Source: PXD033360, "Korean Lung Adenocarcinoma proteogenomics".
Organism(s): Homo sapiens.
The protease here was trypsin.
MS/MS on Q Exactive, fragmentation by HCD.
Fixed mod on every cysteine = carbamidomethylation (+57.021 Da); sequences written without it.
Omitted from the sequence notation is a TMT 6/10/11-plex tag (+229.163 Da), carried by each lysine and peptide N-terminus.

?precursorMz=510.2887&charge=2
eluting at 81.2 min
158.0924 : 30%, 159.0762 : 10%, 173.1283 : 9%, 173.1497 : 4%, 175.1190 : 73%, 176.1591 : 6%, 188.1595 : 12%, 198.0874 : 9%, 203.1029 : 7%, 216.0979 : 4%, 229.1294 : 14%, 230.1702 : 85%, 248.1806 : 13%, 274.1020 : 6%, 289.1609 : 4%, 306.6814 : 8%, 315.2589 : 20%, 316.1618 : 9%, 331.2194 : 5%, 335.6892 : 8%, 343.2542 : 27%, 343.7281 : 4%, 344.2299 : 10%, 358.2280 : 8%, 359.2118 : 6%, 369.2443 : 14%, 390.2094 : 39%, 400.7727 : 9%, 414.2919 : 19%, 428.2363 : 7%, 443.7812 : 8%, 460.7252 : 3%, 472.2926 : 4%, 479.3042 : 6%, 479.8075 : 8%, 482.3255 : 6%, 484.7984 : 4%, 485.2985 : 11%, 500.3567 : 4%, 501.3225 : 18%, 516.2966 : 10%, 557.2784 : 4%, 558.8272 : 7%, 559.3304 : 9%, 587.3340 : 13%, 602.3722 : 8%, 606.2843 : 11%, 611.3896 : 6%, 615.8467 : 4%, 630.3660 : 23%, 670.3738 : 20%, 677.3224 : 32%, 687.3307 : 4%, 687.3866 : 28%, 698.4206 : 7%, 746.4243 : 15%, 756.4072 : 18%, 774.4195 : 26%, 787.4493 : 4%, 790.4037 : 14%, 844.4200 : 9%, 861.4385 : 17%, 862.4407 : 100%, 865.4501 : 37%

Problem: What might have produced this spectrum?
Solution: LASEGSAR
Match probability: 99%

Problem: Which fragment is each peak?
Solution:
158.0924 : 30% [y1-NH3], 159.0762 : 10% [none], 173.1283 : 9% [none], 173.1497 : 4% [none], 175.1190 : 73% [y1], 176.1591 : 6% [none], 188.1595 : 12% [none], 198.0874 : 9% [internal GSA-H2O], 203.1029 : 7% [none], 216.0979 : 4% [internal GSA], 229.1294 : 14% [y2-NH3], 230.1702 : 85% [cleaved tag], 248.1806 : 13% [none], 274.1020 : 6% [internal SEG], 289.1609 : 4% [none], 306.6814 : 8% [none], 315.2589 : 20% [a1], 316.1618 : 9% [y3-NH3], 331.2194 : 5% [none], 335.6892 : 8% [none], 343.2542 : 27% [b1], 343.7281 : 4% [none], 344.2299 : 10% [none], 358.2280 : 8% [none], 359.2118 : 6% [none], 369.2443 : 14% [none], 390.2094 : 39% [y4], 400.7727 : 9% [none], 414.2919 : 19% [b2], 428.2363 : 7% [none], 443.7812 : 8% [none], 460.7252 : 3% [none], 472.2926 : 4% [none], 479.3042 : 6% [none], 479.8075 : 8% [none], 482.3255 : 6% [none], 484.7984 : 4% [none], 485.2985 : 11% [none], 500.3567 : 4% [none], 501.3225 : 18% [b3], 516.2966 : 10% [none], 557.2784 : 4% [none], 558.8272 : 7% [none], 559.3304 : 9% [none], 587.3340 : 13% [none], 602.3722 : 8% [a4], 606.2843 : 11% [y6], 611.3896 : 6% [none], 615.8467 : 4% [none], 630.3660 : 23% [b4], 670.3738 : 20% [none], 677.3224 : 32% [y7], 687.3307 : 4% [none], 687.3866 : 28% [b5], 698.4206 : 7% [none], 746.4243 : 15% [a6], 756.4072 : 18% [b6-H2O], 774.4195 : 26% [b6], 787.4493 : 4% [none], 790.4037 : 14% [none], 844.4200 : 9% [none], 861.4385 : 17% [none], 862.4407 : 100% [none], 865.4501 : 37% [none]